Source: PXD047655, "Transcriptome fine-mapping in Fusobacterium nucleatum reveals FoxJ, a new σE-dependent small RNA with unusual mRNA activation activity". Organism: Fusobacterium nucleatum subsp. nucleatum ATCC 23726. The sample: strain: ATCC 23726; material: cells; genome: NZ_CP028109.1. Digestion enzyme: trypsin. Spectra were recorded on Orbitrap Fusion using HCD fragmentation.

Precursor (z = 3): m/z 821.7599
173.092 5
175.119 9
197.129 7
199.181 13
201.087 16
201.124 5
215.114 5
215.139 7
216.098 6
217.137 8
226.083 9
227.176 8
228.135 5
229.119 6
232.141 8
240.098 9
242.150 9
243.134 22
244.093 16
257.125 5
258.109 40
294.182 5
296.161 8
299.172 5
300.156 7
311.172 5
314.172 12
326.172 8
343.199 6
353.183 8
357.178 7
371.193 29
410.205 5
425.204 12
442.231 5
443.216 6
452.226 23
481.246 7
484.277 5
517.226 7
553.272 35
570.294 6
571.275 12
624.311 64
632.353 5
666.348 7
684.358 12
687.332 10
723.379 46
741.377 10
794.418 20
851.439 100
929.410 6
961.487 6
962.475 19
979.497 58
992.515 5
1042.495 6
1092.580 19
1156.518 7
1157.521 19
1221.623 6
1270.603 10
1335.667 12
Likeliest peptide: EALEQIGLSSVNELQGAVATGYGR as its M+1 isotope (90%)
Modifications: none
Molecular formula: C105H172N30O38
Theoretical neutral mass: 2461.2449 Da
Cleavages seen: 18 of 23
Stretches of unproven order: E1-A2, L8-V11, G21-Y22
Identified fragments: 173.092 -> a2+; 175.119 -> y1+; 201.087 -> b2+; 201.124 -> LS internal; 215.114 -> y2-NH3+; 215.139 -> LE-CO internal; 216.098 -> NE-CO internal; 226.083 -> NE-H2O internal; 228.135 -> GAV internal; 232.141 -> y2+; 240.098 -> EQ-H2O internal; 242.150 -> QI internal; 243.134 -> LE internal; 244.093 -> NE internal; 257.125 -> QGA internal; 258.109 -> EQ internal; 296.161 -> b3-H2O+; 299.172 -> QIG internal; 314.172 -> b3+; 343.199 -> AVAT internal; 353.183 -> LEQ-H2O internal; 357.178 -> NEL internal; 371.193 -> LEQ internal; 425.204 -> b4-H2O+; 442.231 -> ALEQ internal; 443.216 -> b4+; 452.226 -> y4+; 481.246 -> y10-H2O++; 484.277 -> LEQI internal; 553.272 -> y5+; 571.275 -> b5+; 624.311 -> y6+; 666.348 -> b6-H2O+; 684.358 -> b6+; 723.379 -> y7+; 741.377 -> b7+; 794.418 -> y8+; 851.439 -> y9+; 961.487 -> y10-H2O+; 962.475 -> y10-NH3+; 979.497 -> y10+; 1092.580 -> y11+; 1221.623 -> y12+; 1335.667 -> y13+